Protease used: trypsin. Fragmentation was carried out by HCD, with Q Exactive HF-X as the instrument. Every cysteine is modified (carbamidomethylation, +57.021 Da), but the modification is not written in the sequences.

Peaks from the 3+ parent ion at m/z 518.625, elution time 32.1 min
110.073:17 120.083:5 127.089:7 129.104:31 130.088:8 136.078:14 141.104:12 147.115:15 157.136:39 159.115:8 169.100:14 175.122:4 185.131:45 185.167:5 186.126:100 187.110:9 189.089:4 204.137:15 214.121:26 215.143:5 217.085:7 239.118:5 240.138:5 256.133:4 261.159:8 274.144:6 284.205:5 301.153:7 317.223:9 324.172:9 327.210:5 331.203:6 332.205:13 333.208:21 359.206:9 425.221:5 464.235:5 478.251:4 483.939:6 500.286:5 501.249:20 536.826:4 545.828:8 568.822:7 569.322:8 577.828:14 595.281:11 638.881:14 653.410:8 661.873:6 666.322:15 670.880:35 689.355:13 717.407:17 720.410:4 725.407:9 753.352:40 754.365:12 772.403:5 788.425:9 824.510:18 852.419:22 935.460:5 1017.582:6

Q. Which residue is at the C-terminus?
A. Lysine (K).

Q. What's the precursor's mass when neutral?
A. Result 1552.853 Da; calc: (m/z − 1.00728) × 3.

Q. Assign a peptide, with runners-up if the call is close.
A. {"NVSVHTAKPGM(+15.99)VIGK": "almost certain, 98%"}

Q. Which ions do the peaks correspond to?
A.
147.115,y1
204.137,y2
317.223,y3
159.115,y3++
717.407,y7
359.206,y7++
1017.582,y10
577.828,y11++
670.880,y13++
720.410,y14++
214.121,b2
301.153,b3
129.104,y1-H2O
130.088,y1-NH3
187.110,y2-NH3
653.410,y7-CH4SO
327.210,y7-CH4SO++
545.828,y11-CH4SO++
568.822,y11-H2O++
638.881,y13-CH4SO++
661.873,y13-H2O++
186.126,a2
324.172,internal-SVH
425.221,internal-SVHT
110.073,imm H
569.322,y11-H2O++ M+1